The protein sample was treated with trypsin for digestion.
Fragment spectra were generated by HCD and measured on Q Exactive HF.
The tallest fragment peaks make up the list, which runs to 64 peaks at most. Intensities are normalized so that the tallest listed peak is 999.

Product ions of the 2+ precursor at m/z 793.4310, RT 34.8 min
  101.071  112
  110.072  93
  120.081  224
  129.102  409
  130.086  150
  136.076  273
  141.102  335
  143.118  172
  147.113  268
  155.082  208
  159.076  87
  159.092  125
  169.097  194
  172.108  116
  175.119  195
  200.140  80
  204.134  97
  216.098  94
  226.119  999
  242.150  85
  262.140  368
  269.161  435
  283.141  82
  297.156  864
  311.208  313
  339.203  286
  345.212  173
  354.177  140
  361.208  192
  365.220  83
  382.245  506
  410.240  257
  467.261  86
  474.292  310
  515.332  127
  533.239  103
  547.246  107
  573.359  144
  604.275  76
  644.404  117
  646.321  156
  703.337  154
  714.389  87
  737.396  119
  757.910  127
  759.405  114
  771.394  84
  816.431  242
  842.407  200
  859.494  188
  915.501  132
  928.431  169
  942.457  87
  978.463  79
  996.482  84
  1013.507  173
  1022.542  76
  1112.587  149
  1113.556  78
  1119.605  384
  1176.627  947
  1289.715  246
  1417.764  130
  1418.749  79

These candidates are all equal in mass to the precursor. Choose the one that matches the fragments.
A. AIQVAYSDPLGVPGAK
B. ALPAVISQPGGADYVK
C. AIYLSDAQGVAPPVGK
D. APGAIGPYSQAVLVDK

D fits best. The b and y ion matches total 2 for A, 2 for B, 3 for C and 19 for D.

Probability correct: 0.99
Peak assignments: {"147.113": "y1", "262.140": "y2", "361.208": "y3", "474.292": "y4", "573.359": "y5", "644.404": "y6", "859.494": "y8", "1022.542": "y9", "1119.605": "y10", "1176.627": "y11", "1289.715": "y12", "1417.764": "y14", "757.910": "y15^2", "169.097": "b2", "226.119": "b3", "297.156": "b4", "410.240": "b5", "467.261": "b6", "1013.507": "b11", "129.102": "y1-H2O", "130.086": "y1-NH3", "996.482": "b11-NH3", "141.102": "a2", "269.161": "a4", "382.245": "a5", "155.082": "PG internal", "216.098": "SQ internal", "242.150": "GAI internal", "339.203": "PGAI internal", "646.321": "PYSQAV internal", "101.071": "imm(Q)", "136.076": "imm(Y)"}